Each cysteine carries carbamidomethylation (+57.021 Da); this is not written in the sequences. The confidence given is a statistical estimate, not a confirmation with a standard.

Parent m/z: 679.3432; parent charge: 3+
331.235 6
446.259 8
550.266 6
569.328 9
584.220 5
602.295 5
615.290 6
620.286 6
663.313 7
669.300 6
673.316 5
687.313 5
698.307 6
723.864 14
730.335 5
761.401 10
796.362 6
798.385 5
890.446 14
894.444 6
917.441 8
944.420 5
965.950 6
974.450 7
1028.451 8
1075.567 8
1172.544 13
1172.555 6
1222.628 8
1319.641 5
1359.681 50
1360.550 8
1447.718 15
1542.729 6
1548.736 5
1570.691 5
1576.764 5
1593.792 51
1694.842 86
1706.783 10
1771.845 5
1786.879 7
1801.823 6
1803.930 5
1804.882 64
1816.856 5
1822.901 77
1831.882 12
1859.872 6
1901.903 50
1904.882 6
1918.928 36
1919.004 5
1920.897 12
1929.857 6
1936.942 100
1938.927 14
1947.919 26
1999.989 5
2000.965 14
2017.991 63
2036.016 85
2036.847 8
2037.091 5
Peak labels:
331.235: y3
446.259: y4
761.401: y7
890.446: y8
1075.567: y10
1222.628: y11
1359.681: y12
723.864: y13^2+
1593.792: y14
1694.842: y15
1822.901: y16
1936.942: y17
1576.764: y14-17
1804.882: y16-18
1918.928: y17-18
796.362: b7-18
944.420: b8-17
687.313: b12-17^2+
730.335: b13-18^2+
1801.823: b16-17
2036.016: prec
Top hit: VNQTFSHFGKEDSIDLAK [almost certain]
Modified residues: none
Monoisotopic mass: 2035.0011 Da
Precursor mass error: +3.3 ppm
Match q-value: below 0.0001
Observed mass: 2035.008 Da

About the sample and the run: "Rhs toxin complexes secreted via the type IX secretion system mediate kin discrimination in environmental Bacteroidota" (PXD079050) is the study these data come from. The sample is from Chryseobacterium nematophagum. Recorded for this sample: material: culture supernatant (secreted proteins); time: overnight culture; extract: TCA precipitation. The sample was digested using trypsin. Instrument = timsTOF HT.